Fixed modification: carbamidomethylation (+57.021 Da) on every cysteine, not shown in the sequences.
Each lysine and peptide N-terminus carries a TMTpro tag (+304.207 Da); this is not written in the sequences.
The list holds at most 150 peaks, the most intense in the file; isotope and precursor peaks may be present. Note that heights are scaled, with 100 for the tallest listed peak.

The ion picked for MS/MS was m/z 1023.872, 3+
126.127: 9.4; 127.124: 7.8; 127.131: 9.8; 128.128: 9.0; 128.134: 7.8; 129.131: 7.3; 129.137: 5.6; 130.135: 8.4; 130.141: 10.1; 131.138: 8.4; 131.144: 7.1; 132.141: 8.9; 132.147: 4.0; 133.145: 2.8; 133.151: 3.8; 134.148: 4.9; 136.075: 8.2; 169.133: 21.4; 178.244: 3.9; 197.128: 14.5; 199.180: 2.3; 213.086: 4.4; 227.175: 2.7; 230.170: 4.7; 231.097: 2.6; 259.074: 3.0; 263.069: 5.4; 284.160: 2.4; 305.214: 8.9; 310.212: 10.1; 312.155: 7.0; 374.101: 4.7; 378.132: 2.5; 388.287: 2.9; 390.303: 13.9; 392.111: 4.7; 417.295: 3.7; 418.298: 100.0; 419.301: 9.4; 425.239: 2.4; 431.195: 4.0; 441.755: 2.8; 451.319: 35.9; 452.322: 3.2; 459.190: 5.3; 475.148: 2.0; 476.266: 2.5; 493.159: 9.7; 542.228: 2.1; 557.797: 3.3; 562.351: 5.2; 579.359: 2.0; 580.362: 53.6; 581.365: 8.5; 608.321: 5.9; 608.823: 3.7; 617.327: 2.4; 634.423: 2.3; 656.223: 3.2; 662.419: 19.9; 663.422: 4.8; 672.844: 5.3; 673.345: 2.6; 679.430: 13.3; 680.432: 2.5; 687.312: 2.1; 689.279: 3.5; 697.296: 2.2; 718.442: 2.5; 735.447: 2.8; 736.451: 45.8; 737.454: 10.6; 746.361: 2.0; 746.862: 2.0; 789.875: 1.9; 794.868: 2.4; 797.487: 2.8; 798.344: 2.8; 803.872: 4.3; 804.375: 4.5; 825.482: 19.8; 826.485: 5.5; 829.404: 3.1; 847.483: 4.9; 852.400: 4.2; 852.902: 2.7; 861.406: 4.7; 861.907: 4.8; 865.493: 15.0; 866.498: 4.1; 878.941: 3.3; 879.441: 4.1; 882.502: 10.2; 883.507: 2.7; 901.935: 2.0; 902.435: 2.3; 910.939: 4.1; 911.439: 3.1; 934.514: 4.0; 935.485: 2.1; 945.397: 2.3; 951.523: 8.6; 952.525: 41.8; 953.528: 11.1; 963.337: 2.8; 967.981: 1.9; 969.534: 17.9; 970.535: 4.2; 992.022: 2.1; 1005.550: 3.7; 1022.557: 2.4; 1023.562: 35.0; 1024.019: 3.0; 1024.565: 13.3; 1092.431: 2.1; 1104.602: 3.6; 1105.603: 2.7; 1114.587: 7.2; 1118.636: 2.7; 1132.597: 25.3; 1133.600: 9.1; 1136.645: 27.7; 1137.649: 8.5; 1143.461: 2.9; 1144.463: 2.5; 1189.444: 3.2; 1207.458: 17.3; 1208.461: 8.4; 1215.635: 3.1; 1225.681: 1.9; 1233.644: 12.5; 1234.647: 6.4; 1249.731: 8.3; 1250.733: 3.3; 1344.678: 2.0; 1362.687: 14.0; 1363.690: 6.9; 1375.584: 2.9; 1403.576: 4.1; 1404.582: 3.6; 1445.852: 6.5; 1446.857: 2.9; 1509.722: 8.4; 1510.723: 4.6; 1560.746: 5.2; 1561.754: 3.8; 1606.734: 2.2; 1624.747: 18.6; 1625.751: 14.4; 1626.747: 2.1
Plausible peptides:
1. IPFYGSYTEM(+15.99)DPVIIASEGVEK (99%)
PTMs: oxidation on M10
Formula: C128[13C]14H219N25[15N]4O43S
Monoisotopic mass: 3068.5913 Da
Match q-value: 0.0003
Source protein: Signal recognition particle subunit SRP54 (SRP54, P61011)
Protein positions: 157-178
Observed mass: 3068.594 Da
Order not shown by the fragments: P2-F3, P12-V13, I15-A16
Peaks accounted for: 451.319 -> y(1), 580.362 -> y(2), 679.430 -> y(3), 736.451 -> y(4), 865.493 -> y(5), 952.525 -> y(6), 1136.645 -> y(8), 1249.731 -> y(9), 1445.852 -> y(11), 418.298 -> b(1), 662.419 -> b(3), 825.482 -> b(4), 882.502 -> b(5), 969.534 -> b(6), 1132.597 -> b(7), 1233.644 -> b(8), 1362.687 -> b(9), 1509.722 -> b(10), 1624.747 -> b(11), 562.351 -> y(2)-H2O, 718.442 -> y(4)-H2O, 847.483 -> y(5)-H2O, 934.514 -> y(6)-H2O, 1005.550 -> y(7)-H2O, 1118.636 -> y(8)-H2O, 951.523 -> b(6)-H2O, 1114.587 -> b(7)-H2O, 1215.635 -> b(8)-H2O, 1344.678 -> b(9)-H2O, 1560.746 -> b(11)-CH4SO, 1606.734 -> b(11)-H2O, 390.303 -> a(1), 634.423 -> a(3), 797.487 -> a(4), 1104.602 -> a(7), 169.133 -> int. PV-CO, 197.128 -> int. PV, 199.180 -> int. II-CO, 213.086 -> int. DP, 227.175 -> int. II, 231.097 -> int. TE, 263.069 -> int. M(+15.99)D, 310.212 -> int. PVI, 312.155 -> int. DPV, 374.101 -> int. EM(+15.99)D-H2O, 378.132 -> int. TEM(+15.99), 392.111 -> int. EM(+15.99)D, 425.239 -> int. DPVI, 459.190 -> int. M(+15.99)DPV, 493.159 -> int. TEM(+15.99)D, 581.365 -> int. PVIIAS, 136.075 -> imm. Y, 305.214 -> tag ion, 126.127 -> reporter, 127.124 -> reporter, 127.131 -> reporter, 128.128 -> reporter, 128.134 -> reporter, 129.131 -> reporter, 129.137 -> reporter, 130.135 -> reporter, 130.141 -> reporter, 131.138 -> reporter, 131.144 -> reporter, 132.141 -> reporter, 132.147 -> reporter, 133.145 -> reporter, 133.151 -> reporter, 134.148 -> reporter, 419.301 -> b(1) isotope, 452.322 -> y(1) isotope, 663.422 -> b(3) isotope, 680.432 -> y(3) isotope, 737.454 -> y(4) isotope, 826.485 -> b(4) isotope, 866.498 -> y(5) isotope, 883.507 -> b(5) isotope, 953.528 -> y(6) isotope, 970.535 -> b(6) isotope, 1105.603 -> a(7) isotope, 1133.600 -> b(7) isotope, 1137.649 -> y(8) isotope, 1234.647 -> b(8) isotope, 1250.733 -> y(9) isotope, 1363.690 -> b(9) isotope, 1446.857 -> y(11) isotope, 1510.723 -> b(10) isotope, 1561.754 -> b(11)-CH4SO isotope, 1625.751 -> b(11) isotope, 1626.747 -> b(11) 2nd isotope

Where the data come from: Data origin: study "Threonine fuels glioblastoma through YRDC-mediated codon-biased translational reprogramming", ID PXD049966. Biological source: Homo sapiens. Sample conditions: strain: GSC456; material: glioblastoma stem cells; health: glioblastoma; fraction: 04. Proteolysis: trypsin. The instrument in this experiment was Orbitrap Fusion Lumos; ions were fragmented by HCD.